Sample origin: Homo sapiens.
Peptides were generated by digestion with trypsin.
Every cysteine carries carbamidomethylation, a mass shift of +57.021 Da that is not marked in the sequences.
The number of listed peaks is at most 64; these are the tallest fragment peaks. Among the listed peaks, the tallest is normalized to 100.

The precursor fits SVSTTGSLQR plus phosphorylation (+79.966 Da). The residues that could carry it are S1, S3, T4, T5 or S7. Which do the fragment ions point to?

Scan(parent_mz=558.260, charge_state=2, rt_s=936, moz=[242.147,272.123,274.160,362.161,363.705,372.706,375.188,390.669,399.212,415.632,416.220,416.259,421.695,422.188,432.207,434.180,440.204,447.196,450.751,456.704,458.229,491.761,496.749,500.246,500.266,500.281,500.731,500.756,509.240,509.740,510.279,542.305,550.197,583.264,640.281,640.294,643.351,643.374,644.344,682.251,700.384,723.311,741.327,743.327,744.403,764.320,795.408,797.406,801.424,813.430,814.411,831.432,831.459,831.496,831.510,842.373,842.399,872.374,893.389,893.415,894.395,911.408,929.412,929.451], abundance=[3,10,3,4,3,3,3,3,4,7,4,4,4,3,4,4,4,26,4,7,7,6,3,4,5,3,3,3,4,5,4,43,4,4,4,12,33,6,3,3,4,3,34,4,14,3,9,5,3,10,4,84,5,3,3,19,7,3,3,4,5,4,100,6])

S7 fits y4 at 583.264 and y5 at 640.281; the alternative, T5, fails to. The evidence from y4 at 583.264, y5 at 640.281 and y6 at 741.327 fits S7 and not T4. Ion evidence (y5 at 640.281, y6 at 741.327 and y7 at 842.373) fits S7, not S3. The modified site is S7, giving SVSTTGS(ph)LQR.

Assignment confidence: almost certain
Peak annotations: 362.161 [y6-H2O++], 372.706 [y7-H3PO4++], 375.188 [b4], 416.220 [y8-H3PO4++], 416.259 [y3], 421.695 [y7++], 456.704 [y8-NH3++], 458.229 [b5-H2O], 542.305 [y5-H3PO4], 583.264 [y4], 640.281 [y5], 643.351 [y6-H3PO4], 682.251 [b7-H2O], 723.311 [y6-H2O], 741.327 [y6], 744.403 [y7-H3PO4], 831.432 [y8-H3PO4], 842.373 [y7], 911.408 [y8-H2O], 929.412 [y8]